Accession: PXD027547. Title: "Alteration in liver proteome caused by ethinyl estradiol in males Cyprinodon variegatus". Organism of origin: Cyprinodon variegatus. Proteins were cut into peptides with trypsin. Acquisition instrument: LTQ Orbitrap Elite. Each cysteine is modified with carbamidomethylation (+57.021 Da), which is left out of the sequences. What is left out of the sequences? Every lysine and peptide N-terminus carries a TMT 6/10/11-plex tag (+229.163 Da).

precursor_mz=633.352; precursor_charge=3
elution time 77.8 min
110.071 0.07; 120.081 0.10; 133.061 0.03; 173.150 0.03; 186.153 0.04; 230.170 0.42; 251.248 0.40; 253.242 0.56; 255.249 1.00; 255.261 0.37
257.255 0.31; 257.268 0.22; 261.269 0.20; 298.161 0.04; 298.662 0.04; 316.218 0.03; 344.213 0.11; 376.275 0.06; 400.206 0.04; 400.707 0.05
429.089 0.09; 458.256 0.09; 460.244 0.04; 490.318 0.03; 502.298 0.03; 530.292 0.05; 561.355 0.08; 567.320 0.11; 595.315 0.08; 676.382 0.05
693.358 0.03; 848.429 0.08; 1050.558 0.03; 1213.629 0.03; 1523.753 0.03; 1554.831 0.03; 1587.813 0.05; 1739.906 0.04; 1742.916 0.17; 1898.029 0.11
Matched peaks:
* 376.275 = y1+
* 490.318 = y2+
* 561.355 = y3+
* 676.382 = y4+
* 848.429 = y6+
* 1554.831 = y9+
* 344.213 = b1+
* 530.292 = b2+
* 693.358 = b3+
* 316.218 = a1+
* 502.298 = a2+
* 1898.029 = precursor+
* 230.170 = intact tag
Match: NWYKGDDANK
Conf.: 90%
Modifications: only the fixed ones | Formula: C77[13C]12H135N18[15N]3O24 | Calculated mass: 1897.0302 Da | Matched intensity: 21% | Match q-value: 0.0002 | Protein: Solute carrier family 25 member 1 (A0A3Q2DTK1) | Position in protein: 213-222 | Organism: Cyprinodon variegatus | Observed mass: 1897.034 Da